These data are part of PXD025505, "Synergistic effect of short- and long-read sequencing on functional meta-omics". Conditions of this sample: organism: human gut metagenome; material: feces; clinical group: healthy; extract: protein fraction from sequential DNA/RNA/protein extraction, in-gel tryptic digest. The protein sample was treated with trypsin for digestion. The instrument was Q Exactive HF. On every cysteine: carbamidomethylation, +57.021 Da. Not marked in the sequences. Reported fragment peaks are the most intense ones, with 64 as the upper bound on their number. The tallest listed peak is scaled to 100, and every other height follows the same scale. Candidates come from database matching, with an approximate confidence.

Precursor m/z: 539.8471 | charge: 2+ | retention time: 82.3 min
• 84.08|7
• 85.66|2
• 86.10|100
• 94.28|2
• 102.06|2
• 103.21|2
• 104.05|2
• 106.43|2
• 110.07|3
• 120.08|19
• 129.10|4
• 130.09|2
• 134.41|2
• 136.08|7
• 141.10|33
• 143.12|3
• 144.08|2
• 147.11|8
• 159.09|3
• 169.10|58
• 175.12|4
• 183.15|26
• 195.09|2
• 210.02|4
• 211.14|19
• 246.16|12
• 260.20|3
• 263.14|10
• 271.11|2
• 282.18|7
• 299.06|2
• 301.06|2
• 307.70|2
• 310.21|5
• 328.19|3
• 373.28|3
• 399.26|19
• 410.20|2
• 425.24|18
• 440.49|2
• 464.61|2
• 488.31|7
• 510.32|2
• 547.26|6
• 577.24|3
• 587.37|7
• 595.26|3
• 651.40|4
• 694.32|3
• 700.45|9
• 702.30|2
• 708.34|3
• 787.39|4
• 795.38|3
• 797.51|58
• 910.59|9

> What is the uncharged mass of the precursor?
1077.680 Da. Working: subtract the proton mass 1.00728 from the m/z, then multiply by 2.

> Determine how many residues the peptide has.
10 residues long.

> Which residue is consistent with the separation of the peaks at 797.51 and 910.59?
With a residue mass of 113.08, leucine or isoleucine (L/I) matches the gap of 113.08.

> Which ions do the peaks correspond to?
147.11 y1 | 260.20 y2 | 373.28 y3 | 488.31 y4 | 587.37 y5 | 700.45 y6 | 797.51 y7 | 399.26 y7^2 | 910.59 y8 | 169.10 b2 | 282.18 b3 | 129.10 y1-H2O | 130.09 y1-NH3 | 141.10 a2 | 183.15 int(PL-CO) | 211.14 int(PL) | 328.19 int(LVD) | 425.24 int(PLVD) | 651.40 int(PLVDIL) | 84.08 immonium K-NH3 | 86.10 immonium L/I

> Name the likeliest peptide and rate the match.
APLPLVDILK
Assignment confidence: 99%
Could also be: none found

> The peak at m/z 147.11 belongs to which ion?
m/z 147.11 is labelled y1, which refers to the last residue (K), charge 1+.

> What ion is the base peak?
The peak at m/z 86.10 belongs to immonium L/I, i.e. the immonium ion of leucine or isoleucine.

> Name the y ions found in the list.
y1, y2, y3, y4, y5, y6, y7 and y8.